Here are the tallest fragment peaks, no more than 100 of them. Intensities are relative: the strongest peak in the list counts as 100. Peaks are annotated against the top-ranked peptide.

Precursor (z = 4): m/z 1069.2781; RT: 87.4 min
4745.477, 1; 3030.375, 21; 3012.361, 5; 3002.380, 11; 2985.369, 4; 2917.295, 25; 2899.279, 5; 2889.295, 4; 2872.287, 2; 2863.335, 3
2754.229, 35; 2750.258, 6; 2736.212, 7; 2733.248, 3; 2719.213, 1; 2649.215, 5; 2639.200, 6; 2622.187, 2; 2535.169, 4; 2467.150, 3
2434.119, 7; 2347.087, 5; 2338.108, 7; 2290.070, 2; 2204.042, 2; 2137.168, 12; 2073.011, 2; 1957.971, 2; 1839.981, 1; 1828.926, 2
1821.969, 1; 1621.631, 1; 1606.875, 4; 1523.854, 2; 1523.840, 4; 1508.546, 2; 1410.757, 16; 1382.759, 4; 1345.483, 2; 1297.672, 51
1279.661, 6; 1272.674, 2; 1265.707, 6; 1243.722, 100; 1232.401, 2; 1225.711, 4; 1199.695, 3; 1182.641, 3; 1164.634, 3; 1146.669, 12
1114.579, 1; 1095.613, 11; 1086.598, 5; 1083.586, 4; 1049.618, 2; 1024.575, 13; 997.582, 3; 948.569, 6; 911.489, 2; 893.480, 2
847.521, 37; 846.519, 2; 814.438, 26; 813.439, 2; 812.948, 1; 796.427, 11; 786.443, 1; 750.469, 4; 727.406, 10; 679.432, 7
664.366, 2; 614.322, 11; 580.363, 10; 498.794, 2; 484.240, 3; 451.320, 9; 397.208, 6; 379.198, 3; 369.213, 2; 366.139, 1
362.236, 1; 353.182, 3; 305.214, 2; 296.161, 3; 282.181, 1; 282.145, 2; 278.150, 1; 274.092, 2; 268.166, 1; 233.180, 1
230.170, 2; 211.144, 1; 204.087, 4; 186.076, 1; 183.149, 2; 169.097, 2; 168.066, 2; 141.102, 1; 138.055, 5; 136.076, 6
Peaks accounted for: immonium Y = 136.076 | int(PA-CO) = 141.102 | int(PA) = 169.097 | int(PL-CO) = 183.149 | int(PL) = 211.144 | int(PAV) = 268.166 | int(PPT-H2O) = 278.150 | int(PLA) = 282.181 | int(PPT) = 296.161 | whole tag = 305.214 | b1 = 362.236 | int(SPLA) = 369.213 | int(PPTT) = 397.208 | y1 = 451.320 | int(PLASD) = 484.240 | y2 = 580.363 | b3 = 614.322 | y3 = 679.432 | b4 = 727.406 | y4 = 750.469 | a5 = 786.443 | b5-H2O = 796.427 | b13²⁺ = 812.948 | b5 = 814.438 | y5 = 847.521 | b6-H2O = 893.480 | b6 = 911.489 | y6 = 948.569 | b7 = 1024.575 | y7 = 1049.618 | b8 = 1095.613 | y8 = 1146.669 | b9-H2O = 1164.634 | b9 = 1182.641 | y9-H2O = 1225.711 | y9 = 1243.722 | b10-H2O = 1279.661 | b10 = 1297.672 | a11 = 1382.759 | b11 = 1410.757 | b12 = 1523.840 | b13-H2O = 1606.875 | b15-H2O = 1821.969 | y14 = 1828.926 | b15 = 1839.981 | y15 = 1957.971 | y16 = 2073.011 | y17 = 2204.042 | y23-H2O = 2733.248
ID: [TMTpro]-GHDLSPLASDILTNTSGSMDEGDDYLPPTTPAVEK[TMTpro] with a sodium ion in place of a proton (+21.982 Da); the site is not settled 0.90
Precursor neutral mass: 4273.083 Da

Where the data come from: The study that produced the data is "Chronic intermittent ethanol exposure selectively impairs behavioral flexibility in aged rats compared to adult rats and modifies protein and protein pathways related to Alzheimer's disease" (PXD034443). The sample comes from Rattus norvegicus. The sample: material: hippocampus; time: aged (70 weeks old at start); tmt mix: ethanol gavage and water gavage rats; fraction: 18. Protease: trypsin. These spectra were measured on Q Exactive HF.